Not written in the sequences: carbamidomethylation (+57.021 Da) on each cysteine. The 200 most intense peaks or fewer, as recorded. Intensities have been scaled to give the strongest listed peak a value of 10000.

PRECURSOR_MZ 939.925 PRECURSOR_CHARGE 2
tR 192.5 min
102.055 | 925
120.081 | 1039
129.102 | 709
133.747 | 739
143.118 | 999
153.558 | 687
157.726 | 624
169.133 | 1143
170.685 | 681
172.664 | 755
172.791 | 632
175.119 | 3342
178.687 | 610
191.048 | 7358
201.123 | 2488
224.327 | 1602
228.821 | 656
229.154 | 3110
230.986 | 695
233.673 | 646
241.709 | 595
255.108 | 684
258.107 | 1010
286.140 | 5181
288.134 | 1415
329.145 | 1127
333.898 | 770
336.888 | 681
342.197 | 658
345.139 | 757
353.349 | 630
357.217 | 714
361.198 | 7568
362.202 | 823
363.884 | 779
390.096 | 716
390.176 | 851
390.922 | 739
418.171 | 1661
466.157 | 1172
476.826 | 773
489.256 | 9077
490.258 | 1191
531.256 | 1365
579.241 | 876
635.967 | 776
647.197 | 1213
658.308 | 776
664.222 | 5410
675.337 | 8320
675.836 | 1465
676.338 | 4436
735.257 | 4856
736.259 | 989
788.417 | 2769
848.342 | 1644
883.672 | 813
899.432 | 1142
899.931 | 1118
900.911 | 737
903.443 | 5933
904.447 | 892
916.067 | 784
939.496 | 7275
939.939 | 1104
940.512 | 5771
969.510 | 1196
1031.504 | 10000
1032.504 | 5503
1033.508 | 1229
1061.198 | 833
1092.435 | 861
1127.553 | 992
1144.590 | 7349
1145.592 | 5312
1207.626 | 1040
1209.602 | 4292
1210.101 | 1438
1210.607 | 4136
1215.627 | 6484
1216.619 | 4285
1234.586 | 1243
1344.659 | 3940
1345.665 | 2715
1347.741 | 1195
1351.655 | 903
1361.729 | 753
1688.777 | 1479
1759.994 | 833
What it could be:
  (+43.01)-M(+15.99)TDQEAIQDLWQWR 99%
Theoretical neutral mass: 1877.8366 Da; Organism: Homo sapiens; Observed mass: 1877.835 Da; Residues the ladder does not order: T2-Q4
Labelled peaks:
ion	m/z
Imm-E	102.055
y1	175.119
b1	191.048
internal-QE	258.107
internal-QEA	329.145
internal-TDQ	345.139
y2	361.198
y2 iso1	362.202
y3	489.256
y3 iso1	490.258
b5-NH3	647.197
y4-NH3	658.308
b5	664.222
y4	675.337
y4 iso1	676.338
b6	735.257
b6 iso1	736.259
y5	788.417
b7	848.342
y6	903.443
y6 iso1	904.447
y7	1031.504
y7 iso1	1032.504
y7 iso2	1033.508
y8-NH3	1127.553
y8	1144.590
y8 iso1	1145.592
y9	1215.627
y10	1344.659
y10 iso1	1345.665

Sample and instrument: The sample derives from Homo sapiens. Sample conditions: material: cells; strain: 143B.TK- and its rho0 derivative (mixed); method: SILAC labelling, Q Exactive; silac mix: rho0 cells versus parental 143B.TK- cells. The peptides come from proteins digested with trypsin. Fragmentation | HCD.